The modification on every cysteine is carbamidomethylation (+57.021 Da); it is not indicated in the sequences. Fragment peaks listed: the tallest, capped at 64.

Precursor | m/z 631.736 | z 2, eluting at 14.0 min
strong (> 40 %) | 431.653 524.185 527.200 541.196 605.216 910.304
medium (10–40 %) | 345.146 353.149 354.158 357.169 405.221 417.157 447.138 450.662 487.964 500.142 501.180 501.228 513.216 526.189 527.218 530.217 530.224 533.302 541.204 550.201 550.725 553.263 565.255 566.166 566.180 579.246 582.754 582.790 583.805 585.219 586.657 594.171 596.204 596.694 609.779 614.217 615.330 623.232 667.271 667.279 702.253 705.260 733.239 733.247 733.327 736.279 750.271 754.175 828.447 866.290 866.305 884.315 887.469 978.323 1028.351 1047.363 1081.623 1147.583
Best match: SQHY[Phospho]HQGYY (confident, 99%)
Modifications: phosphorylation on Y4 | Theoretical neutral mass: 1261.4554 Da | Intensity explained: 23% | Cleavages seen: 6 of 8 | Source protein: Heterogeneous nuclear ribonucleoprotein U (HNRNPU, Q00839) | Protein's organism: Homo sapiens | Observed mass: 1261.457 Da | Termini: one end was not made by the enzyme | Residues the ladder does not order: S1-Q2, Q6-G7
Explained peaks:
y2 345.146
b3 353.149
y6-NH3^2+ 447.138
b7-H2O^2+ 450.662
y7^2+ 524.185
y4 530.224
b8^2+ 541.196
parent-H3PO4^2+ 582.754
parent-NH3^2+ 623.232
y5 667.279
b5 733.247
y6 910.304
y7 1047.363

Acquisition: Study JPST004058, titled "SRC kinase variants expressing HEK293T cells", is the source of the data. Sampled organism(s): Homo sapiens. Sample conditions: strain: HEK293T; material: cell lysate; extract: TiO2 phosphopeptide enrichment. Digestion protease: trypsin.